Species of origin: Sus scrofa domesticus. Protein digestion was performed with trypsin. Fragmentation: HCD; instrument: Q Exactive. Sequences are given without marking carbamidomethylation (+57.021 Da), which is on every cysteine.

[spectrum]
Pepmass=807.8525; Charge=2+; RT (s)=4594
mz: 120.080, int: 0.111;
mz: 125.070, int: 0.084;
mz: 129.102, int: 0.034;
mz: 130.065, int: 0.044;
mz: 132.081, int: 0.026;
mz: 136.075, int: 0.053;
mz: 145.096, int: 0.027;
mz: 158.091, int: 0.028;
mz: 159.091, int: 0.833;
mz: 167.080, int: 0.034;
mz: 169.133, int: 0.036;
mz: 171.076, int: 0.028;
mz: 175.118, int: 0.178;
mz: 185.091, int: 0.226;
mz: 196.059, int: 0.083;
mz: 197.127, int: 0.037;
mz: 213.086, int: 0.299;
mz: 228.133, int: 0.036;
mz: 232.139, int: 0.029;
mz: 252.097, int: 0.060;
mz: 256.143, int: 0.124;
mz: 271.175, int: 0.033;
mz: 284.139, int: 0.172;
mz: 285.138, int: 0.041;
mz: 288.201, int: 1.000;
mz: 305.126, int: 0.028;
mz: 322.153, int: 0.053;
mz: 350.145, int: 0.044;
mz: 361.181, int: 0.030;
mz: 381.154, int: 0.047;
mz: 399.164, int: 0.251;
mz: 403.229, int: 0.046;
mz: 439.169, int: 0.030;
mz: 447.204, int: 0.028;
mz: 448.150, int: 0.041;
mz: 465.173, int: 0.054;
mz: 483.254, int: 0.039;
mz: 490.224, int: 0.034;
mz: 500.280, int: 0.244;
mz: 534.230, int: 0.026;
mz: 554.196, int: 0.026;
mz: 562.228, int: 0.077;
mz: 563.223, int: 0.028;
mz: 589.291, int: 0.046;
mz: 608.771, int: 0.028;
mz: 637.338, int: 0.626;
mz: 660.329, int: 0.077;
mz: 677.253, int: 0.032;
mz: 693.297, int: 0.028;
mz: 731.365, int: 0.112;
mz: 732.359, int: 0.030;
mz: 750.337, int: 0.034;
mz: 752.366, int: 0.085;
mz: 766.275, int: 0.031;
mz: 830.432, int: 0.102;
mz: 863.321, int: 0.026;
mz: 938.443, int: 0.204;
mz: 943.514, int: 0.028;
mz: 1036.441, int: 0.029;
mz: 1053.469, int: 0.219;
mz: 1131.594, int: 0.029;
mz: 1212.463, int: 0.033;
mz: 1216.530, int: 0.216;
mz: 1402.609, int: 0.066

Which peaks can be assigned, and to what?
175.118 y1 +R; 288.201 y2 +L; 403.229 y3 +D; 500.280 y4 +P; 637.338 y5 +H; 752.366 y6 +D; 938.443 y7 +W; 1053.469 y8 +D; 1216.530 y9 +Y; 608.771 y9²⁺; 1402.609 y10 +W; 750.337 y11²⁺ +P; 213.086 b2 +DP; 399.164 b3 +W; 562.228 b4 +Y; 677.253 b5 +D; 1212.463 b9; 158.091 y1-NH3; 271.175 y2-NH3; 483.254 y4-NH3; 1036.441 y8-NH3; 693.297 y10-NH3²⁺; 381.154 b3-H2O; 185.091 a2; 534.230 a4; 256.143 int PW-CO; 284.139 int PW; 322.153 int WY-CO; 350.145 int WY; 439.169 int WDH; 447.204 int PWY; 465.173 int WYD; 554.196 int DWDH; 136.075 immonium Y; 159.091 immonium W

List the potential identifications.
1. DPWYDWDHPDLR (firm)

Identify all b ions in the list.
b2, b3, b4, b5 and b9.

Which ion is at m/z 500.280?
m/z 500.280 is due to y4, that is, the last 4 residues (PDLR), charge 1+.

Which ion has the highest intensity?
m/z 288.201 is due to y2, that is, the last 2 residues (LR), charge 1+.